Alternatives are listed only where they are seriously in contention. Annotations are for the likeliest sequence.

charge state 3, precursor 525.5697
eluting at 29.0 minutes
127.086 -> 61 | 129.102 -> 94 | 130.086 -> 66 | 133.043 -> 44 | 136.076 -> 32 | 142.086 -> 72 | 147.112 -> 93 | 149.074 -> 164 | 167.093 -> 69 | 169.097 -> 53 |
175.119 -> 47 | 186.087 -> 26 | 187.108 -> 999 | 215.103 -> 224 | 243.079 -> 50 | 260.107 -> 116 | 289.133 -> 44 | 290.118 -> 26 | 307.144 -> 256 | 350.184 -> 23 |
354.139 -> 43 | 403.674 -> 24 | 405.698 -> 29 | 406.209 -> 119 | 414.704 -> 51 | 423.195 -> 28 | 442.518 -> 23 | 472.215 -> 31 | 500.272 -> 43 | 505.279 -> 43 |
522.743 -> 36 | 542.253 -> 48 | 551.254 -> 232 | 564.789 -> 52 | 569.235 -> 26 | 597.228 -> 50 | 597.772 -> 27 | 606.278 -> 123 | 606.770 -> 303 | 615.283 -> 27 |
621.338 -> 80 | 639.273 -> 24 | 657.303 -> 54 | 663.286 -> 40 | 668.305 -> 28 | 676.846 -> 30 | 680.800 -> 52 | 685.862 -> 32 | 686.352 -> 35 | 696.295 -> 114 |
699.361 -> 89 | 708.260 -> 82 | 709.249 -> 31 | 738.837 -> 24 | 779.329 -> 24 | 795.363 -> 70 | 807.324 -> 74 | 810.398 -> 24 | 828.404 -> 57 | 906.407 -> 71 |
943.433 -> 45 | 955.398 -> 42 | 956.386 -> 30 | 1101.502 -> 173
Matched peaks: 147.11 (y(1)+), 307.14 (y(2)+), 406.21 (y(3)+), 505.28 (y(4)+), 699.36 (y(5)+), 350.18 (y(5)++), 828.40 (y(6)+), 414.70 (y(6)++), 943.43 (y(7)+), 472.22 (y(7)++), 522.74 (y(8)++), 1101.50 (y(9)+), 551.25 (y(9)++), 615.28 (y(10)++), 680.80 (y(11)++), 215.10 (b(2)+), 129.10 (y(1)-H2O+), 130.09 (y(1)-NH3+), 289.13 (y(2)-H2O+), 290.12 (y(2)-NH3+), 810.40 (y(6)-H2O+), 405.70 (y(6)-H2O++), 542.25 (y(9)-H2O++), 606.28 (y(10)-H2O++), 606.77 (y(10)-NH3++), 187.11 (a(2)+), 186.09 (int QG), 260.11 (int MQ), 133.04 (imm C(cam))
Match: DVMQGTDEH[Carbamidomethyl]VVC[Carbamidomethyl]K
Chance of being right: 0.90
Also possible: none in contention
PTMs: carbamidomethylation on H9 and carbamidomethylation on C12; Formula: C63H103N19O24S2; Theoretical neutral mass: 1573.6865 Da; Error: +0.5 ppm; Intensity explained: 67%; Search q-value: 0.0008; Source protein: Immunoglobulin heavy constant mu (IGHM, P01871); Neutral mass: 1573.687 Da; Residues the ladder does not order: D1-V2

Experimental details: The sample under study is from Homo sapiens. Recorded for this sample: material: L-PRF conditioned medium; extract: conditioned medium, 3 kDa ultrafiltration. enzyme=trypsin. Spectra were recorded on LTQ Orbitrap Elite using HCD fragmentation.